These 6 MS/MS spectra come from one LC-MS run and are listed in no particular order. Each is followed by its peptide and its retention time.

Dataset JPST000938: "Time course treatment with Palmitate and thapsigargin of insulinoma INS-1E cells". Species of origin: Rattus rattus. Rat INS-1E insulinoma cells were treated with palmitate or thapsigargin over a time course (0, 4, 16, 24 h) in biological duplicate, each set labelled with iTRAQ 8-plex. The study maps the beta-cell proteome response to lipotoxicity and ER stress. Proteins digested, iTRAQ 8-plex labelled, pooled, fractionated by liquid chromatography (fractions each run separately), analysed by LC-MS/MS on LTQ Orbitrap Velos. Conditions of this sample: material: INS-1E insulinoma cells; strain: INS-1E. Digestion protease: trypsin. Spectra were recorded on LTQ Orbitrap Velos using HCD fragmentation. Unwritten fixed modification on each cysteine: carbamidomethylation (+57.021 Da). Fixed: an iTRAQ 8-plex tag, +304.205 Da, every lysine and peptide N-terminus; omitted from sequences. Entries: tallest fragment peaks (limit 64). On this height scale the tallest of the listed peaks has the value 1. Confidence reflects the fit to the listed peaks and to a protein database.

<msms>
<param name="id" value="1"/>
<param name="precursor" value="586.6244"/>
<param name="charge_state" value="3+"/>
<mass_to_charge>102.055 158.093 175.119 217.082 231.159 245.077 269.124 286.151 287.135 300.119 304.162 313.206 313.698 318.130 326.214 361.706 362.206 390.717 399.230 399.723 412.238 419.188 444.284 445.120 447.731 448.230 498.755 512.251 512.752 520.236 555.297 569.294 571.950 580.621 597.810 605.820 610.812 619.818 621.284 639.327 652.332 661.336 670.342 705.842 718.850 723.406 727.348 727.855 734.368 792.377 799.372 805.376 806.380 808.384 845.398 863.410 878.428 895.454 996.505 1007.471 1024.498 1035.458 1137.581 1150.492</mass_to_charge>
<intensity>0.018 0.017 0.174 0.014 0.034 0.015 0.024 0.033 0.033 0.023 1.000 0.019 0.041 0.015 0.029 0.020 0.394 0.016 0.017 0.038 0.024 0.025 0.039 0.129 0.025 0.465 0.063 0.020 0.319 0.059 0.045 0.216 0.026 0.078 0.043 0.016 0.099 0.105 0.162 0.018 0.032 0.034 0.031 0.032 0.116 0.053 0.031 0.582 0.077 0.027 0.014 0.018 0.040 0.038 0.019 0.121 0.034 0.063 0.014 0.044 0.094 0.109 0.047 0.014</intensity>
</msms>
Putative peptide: RFDGDELTTDER [99%]
Identified fragments:
m/z 102.06: E immonium
m/z 158.09: y1-NH3
m/z 175.12: y1
m/z 217.08: int(TD)
m/z 231.16: b1(2+)
m/z 245.08: int(DE)
m/z 286.15: y2-H2O
m/z 287.14: y2-NH3
m/z 300.12: int(TTD-H2O)
m/z 304.16: y2
m/z 318.13: int(TTD)
m/z 362.21: b3(2+)
m/z 390.72: b4(2+)
m/z 419.19: y3
m/z 448.23: b5(2+)
m/z 512.75: b6(2+)
m/z 520.24: y4
m/z 569.29: b7(2+)
m/z 580.62: precursor-H2O(3+)
m/z 610.81: b8-H2O(2+)
m/z 619.82: b8(2+)
m/z 621.28: y5
m/z 661.34: b9-H2O(2+)
m/z 670.34: b9(2+)
m/z 718.85: b10-H2O(2+)
m/z 723.41: b3
m/z 727.86: b10(2+)
m/z 734.37: y6
m/z 792.38: b11(2+)
m/z 845.40: y7-H2O
m/z 863.41: y7
m/z 878.43: b5-NH3
m/z 895.45: b5
m/z 996.51: a6
m/z 1007.47: b6-NH3
m/z 1024.50: b6
m/z 1035.46: y9
m/z 1137.58: b7
m/z 1150.49: y10
tR = 32.1 min

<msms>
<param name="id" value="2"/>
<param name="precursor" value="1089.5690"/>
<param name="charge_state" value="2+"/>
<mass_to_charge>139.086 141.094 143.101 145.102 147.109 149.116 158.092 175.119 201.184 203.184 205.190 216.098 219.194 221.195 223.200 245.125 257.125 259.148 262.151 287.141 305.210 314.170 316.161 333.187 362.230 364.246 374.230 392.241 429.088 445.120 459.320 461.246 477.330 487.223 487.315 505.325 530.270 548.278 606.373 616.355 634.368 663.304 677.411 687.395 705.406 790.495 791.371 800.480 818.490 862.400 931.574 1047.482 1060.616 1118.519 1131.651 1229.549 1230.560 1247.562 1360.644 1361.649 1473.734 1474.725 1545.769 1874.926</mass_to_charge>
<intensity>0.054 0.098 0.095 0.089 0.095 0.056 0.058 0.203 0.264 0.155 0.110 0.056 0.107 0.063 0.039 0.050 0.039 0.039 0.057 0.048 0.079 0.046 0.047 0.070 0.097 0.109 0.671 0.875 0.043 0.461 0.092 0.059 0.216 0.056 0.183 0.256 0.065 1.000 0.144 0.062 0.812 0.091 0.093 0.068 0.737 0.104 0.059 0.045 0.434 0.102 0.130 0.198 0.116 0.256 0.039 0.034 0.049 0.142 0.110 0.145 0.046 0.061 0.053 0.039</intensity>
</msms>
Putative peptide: SIEALLEAGQAQDSQASR [99%]
Identified fragments:
m/z 158.09: y1-NH3
m/z 175.12: y1
m/z 216.10: int(SQ)
m/z 245.13: y2-NH3
m/z 257.13: int(AGQ)
m/z 262.15: y2
m/z 305.21: intact tag
m/z 314.17: int(IEA)
m/z 316.16: y3-NH3
m/z 333.19: y3
m/z 364.25: a1
m/z 392.24: b1
m/z 461.25: y4
m/z 477.33: a2
m/z 487.22: y9-NH3(2+)
m/z 487.32: b2-H2O
m/z 505.33: b2
m/z 530.27: y5-H2O
m/z 548.28: y5
m/z 606.37: a3
m/z 616.36: b3-H2O
m/z 634.37: b3
m/z 663.30: y6
m/z 677.41: a4
m/z 687.40: b4-H2O
m/z 705.41: b4
m/z 790.50: a5
m/z 791.37: y7
m/z 800.48: b5-H2O
m/z 818.49: b5
m/z 862.40: y8
m/z 931.57: b6
m/z 1047.48: y10
m/z 1060.62: b7
m/z 1118.52: y11
m/z 1131.65: b8
m/z 1229.55: y12-H2O
m/z 1230.56: y12-H2O+i
m/z 1247.56: y12
m/z 1360.64: y13
m/z 1361.65: y13+i
m/z 1473.73: y14
m/z 1474.73: y14+i
tR = 54.0 min

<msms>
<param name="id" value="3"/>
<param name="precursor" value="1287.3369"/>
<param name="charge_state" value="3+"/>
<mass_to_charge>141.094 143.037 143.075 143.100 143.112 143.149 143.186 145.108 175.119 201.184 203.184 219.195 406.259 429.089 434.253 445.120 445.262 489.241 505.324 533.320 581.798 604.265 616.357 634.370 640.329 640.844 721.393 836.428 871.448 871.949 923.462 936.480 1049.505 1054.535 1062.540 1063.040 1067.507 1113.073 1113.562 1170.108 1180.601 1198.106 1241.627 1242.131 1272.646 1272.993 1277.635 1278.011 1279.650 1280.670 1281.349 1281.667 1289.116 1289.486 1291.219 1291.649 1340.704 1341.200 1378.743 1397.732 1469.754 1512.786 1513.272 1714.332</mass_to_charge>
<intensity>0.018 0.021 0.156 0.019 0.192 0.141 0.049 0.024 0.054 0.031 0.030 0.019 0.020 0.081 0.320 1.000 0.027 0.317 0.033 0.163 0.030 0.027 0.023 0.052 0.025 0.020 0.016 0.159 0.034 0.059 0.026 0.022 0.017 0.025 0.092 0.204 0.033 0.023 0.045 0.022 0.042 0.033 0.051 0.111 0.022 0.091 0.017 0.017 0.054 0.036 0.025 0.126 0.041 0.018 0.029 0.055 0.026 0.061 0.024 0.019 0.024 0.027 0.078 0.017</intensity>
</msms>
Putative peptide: EVTSDSGSIVVSGLTPGVEYTYTIQVLRDGQER [99%]
Identified fragments:
m/z 175.12: y1
m/z 406.26: a1
m/z 434.25: b1
m/z 489.24: y4
m/z 505.32: a2
m/z 533.32: b2
m/z 604.27: y5
m/z 616.36: b3-H2O
m/z 634.37: b3
m/z 721.39: b4
m/z 836.43: b5
m/z 871.45: y14(2+)
m/z 871.95: y14(2+)+i
m/z 923.46: b6
m/z 1049.51: b8-H2O
m/z 1062.54: y18(2+)
m/z 1063.04: y18(2+)+i
m/z 1067.51: b8
m/z 1113.07: y19(2+)
m/z 1113.56: y19(2+)+i
m/z 1180.60: b9
m/z 1198.11: y21(2+)
m/z 1241.63: y22(2+)
m/z 1242.13: y22(2+)+i
m/z 1279.65: b10
m/z 1280.67: b10+i
m/z 1281.35: precursor-H2O(3+)
m/z 1281.67: precursor-NH3(3+)
m/z 1340.70: y24(2+)
m/z 1341.20: y24(2+)+i
m/z 1378.74: b11
m/z 1512.79: y28(2+)
m/z 1513.27: y28(2+)+i
tR = 59.1 min

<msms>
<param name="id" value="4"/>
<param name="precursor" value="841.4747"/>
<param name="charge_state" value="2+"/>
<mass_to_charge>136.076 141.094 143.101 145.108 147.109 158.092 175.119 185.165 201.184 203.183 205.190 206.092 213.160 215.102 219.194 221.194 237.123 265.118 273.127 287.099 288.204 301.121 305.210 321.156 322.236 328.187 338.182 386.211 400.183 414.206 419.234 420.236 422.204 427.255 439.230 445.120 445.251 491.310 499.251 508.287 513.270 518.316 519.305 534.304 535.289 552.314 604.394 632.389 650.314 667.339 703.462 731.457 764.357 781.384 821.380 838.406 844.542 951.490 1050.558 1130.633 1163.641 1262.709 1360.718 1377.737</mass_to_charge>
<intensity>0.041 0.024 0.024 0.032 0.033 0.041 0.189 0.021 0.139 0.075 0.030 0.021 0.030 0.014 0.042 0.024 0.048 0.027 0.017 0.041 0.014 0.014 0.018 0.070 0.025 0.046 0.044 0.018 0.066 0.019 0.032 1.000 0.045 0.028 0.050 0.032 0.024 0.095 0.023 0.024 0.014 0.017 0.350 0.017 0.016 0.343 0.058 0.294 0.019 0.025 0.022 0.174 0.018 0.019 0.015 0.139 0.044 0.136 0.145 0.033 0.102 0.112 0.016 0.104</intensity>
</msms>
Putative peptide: DVIVIGNDITYR [99%]
Identified fragments:
m/z 136.08: Y immonium
m/z 158.09: y1-NH3
m/z 175.12: y1
m/z 185.17: int(VI-CO)
m/z 213.16: int(VI)
m/z 237.12: int(TY-CO)
m/z 265.12: int(TY)
m/z 287.10: int(GND)
m/z 305.21: intact tag
m/z 321.16: y2-NH3
m/z 338.18: y2
m/z 400.18: int(IGND)
m/z 420.24: b1
m/z 422.20: y3-NH3
m/z 439.23: y3
m/z 491.31: a2
m/z 519.31: b2
m/z 534.30: y4-H2O
m/z 535.29: y4-NH3
m/z 552.31: y4
m/z 604.39: a3
m/z 632.39: b3
m/z 650.31: y5-NH3
m/z 667.34: y5
m/z 703.46: a4
m/z 731.46: b4
m/z 764.36: y6-NH3
m/z 781.38: y6
m/z 821.38: y7-NH3
m/z 838.41: y7
m/z 844.54: b5
m/z 951.49: y8
m/z 1050.56: y9
m/z 1130.63: b8
m/z 1163.64: y10
m/z 1262.71: y11
tR = 50.4 min

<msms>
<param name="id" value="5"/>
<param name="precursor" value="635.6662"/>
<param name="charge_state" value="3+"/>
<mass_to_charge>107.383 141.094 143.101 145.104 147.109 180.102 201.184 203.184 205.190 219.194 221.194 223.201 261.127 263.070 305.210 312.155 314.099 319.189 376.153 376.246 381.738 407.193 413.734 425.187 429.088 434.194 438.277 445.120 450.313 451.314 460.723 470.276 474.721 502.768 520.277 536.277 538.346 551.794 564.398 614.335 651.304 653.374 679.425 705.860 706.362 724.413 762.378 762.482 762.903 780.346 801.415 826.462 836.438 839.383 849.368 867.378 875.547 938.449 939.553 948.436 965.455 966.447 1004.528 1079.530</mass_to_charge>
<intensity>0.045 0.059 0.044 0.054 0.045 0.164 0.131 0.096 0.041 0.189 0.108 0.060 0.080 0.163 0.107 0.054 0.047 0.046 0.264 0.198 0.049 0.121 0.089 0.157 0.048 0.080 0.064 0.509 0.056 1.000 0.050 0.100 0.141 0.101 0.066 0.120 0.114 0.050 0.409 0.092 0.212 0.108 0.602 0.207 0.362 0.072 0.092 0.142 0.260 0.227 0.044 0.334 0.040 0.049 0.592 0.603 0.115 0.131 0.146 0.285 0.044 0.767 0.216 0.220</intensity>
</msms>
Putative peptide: ACDESVLM[Oxidation]DLK [99%]
Identified fragments:
m/z 261.13: int(LM[Oxidation])
m/z 263.07: int(M[Oxidation]D)
m/z 305.21: intact tag
m/z 376.15: int(LM[Oxidation]D)
m/z 376.25: b1
m/z 381.74: y4-CH4SO(2+)
m/z 413.73: y4(2+)
m/z 438.28: y5-CH4SO(2+)
m/z 451.31: y1
m/z 470.28: y5(2+)
m/z 536.28: b2
m/z 564.40: y2
m/z 614.34: precursor-CH4SO(3+)
m/z 651.30: b3
m/z 679.43: y3
m/z 780.35: b4
m/z 826.46: y4
m/z 839.38: a5
m/z 849.37: b5-H2O
m/z 867.38: b5
m/z 875.55: y5-CH4SO
m/z 938.45: a6
m/z 939.55: y5
m/z 948.44: b6-H2O
m/z 966.45: b6
m/z 1079.53: b7
tR = 47.5 min

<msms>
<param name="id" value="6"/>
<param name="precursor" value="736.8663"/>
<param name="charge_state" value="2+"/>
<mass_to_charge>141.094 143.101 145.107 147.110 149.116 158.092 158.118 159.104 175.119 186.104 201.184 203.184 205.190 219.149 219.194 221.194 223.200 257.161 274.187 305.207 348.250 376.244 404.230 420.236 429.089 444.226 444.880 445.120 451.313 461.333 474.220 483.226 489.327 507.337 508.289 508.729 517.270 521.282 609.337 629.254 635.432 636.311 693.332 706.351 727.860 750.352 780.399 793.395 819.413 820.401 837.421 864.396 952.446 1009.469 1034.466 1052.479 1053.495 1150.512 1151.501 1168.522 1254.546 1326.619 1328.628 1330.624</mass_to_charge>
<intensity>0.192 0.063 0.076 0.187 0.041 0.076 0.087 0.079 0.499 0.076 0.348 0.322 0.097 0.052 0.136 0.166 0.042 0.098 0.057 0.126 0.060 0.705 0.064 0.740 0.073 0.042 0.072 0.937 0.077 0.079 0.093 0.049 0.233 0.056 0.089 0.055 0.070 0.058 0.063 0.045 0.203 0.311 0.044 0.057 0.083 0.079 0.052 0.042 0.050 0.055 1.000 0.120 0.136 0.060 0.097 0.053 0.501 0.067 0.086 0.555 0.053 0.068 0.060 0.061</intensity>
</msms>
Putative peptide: DTDGGNTSFVR [99%]
Identified fragments:
m/z 158.09: y1-NH3
m/z 175.12: y1
m/z 257.16: y2-NH3
m/z 274.19: y2
m/z 305.21: intact tag
m/z 404.23: y3-NH3
m/z 420.24: b1
m/z 508.29: y4
m/z 521.28: b2
m/z 609.34: y5
m/z 636.31: b3
m/z 693.33: b4
m/z 706.35: y6-NH3
m/z 727.86: precursor-H2O(2+)
m/z 750.35: b5
m/z 780.40: y7
m/z 819.41: y8-H2O
m/z 820.40: y8-NH3
m/z 837.42: y8
m/z 864.40: b6
m/z 952.45: y9
m/z 1034.47: b8-H2O
m/z 1052.48: b8
m/z 1053.50: y10
tR = 22.4 min